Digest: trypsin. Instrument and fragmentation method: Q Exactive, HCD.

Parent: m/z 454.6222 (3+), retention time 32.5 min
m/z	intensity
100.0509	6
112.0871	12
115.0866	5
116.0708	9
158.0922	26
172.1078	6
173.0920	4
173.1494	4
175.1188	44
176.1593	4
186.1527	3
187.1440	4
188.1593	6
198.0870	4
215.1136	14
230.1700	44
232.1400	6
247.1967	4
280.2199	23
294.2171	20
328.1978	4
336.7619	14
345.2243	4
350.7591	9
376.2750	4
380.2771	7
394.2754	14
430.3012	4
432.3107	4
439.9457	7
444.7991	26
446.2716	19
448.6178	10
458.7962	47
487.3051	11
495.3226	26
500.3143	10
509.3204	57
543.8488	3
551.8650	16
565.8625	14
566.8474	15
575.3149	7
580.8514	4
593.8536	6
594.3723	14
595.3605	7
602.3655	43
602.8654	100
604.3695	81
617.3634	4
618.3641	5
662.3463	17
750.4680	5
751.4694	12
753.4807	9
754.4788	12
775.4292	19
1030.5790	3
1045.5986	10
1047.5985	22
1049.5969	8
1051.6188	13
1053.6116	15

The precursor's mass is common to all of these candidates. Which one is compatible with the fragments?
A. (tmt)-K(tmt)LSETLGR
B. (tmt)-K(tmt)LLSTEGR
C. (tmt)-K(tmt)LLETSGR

Option A, (tmt)-K(tmt)LSETLGR. Looking at matched b and y ions, we get 14 for A, 8 for B and 8 for C.

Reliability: almost certain
What each peak is:
- imm(R-NH3), 112.0871
- y1-NH3, 158.0922
- y1, 175.1188
- y2-NH3, 215.1136
- whole tag, 230.1700
- y2, 232.1400
- b1(2+), 294.2171
- y3-NH3, 328.1978
- y3, 345.2243
- b2(2+), 350.7591
- b3(2+), 394.2754
- y4, 446.2716
- prec-H2O(3+), 448.6178
- b4(2+), 458.7962
- b5-H2O(2+), 500.3143
- b5(2+), 509.3204
- b6(2+), 565.8625
- y5, 575.3149
- b7(2+), 594.3723
- y6, 662.3463
- y7, 775.4292